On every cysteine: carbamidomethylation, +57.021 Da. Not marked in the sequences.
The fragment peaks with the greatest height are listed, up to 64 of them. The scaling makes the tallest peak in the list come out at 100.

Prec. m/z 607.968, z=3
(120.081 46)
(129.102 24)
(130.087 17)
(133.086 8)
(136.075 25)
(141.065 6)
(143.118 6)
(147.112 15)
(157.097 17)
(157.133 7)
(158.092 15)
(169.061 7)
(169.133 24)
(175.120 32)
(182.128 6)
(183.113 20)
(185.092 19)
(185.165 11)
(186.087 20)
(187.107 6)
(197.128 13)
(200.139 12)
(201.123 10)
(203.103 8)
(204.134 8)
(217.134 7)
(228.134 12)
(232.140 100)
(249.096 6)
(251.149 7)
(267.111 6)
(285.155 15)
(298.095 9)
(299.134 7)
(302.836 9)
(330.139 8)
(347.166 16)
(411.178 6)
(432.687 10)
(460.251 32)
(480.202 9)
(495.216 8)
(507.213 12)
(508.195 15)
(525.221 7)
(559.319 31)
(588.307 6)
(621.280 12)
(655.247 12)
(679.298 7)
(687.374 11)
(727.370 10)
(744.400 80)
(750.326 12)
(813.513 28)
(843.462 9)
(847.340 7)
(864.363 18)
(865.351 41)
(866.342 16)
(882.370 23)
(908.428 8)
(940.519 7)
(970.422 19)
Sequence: QVCHLEDPVGQVIDGR
Certainty: 0.99
Alternatives: -
Chemical formula: C76H124N24O26S | Calculated mass: 1820.8839 Da | Organism: Proteus mirabilis | Precursor neutral mass: 1820.882 Da | Order taken from the database: Q1-V2, C3-H4, L5-D7
Matched peaks: 175.120 is y1, 232.140 is y2, 347.166 is y3, 460.251 is y4, 559.319 is y5, 687.374 is y6, 744.400 is y7, 843.462 is y8, 940.519 is y9, 228.134 is b2, 525.221 is b4, 882.370 is b7, 158.092 is y1-NH3, 330.139 is y3-NH3, 727.370 is y7-NH3, 507.213 is b4-H2O, 508.195 is b4-NH3, 621.280 is b5-NH3, 750.326 is b6-NH3, 864.363 is b7-H2O, 865.351 is b7-NH3, 432.687 is b7-H2O++, 200.139 is a2, 129.102 is internal VG-CO, 157.097 is internal VG, 169.133 is internal PV-CO, 186.087 is internal GQ, 197.128 is internal PV, 251.149 is internal HL, 285.155 is internal VGQ, 298.095 is internal CH, 411.178 is internal CHL, 495.216 is internal HLED

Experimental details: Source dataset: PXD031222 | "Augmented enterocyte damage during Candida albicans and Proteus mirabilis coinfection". Organisms in this study: Candida albicans and Proteus mirabilis HI4320. Sample details: strain: HI4320; medium: KBM cell culture medium; treatment: none (unconditioned medium); time: 5 h. Proteins were cut into peptides with trypsin. Tandem mass spectra were obtained on Q Exactive HF.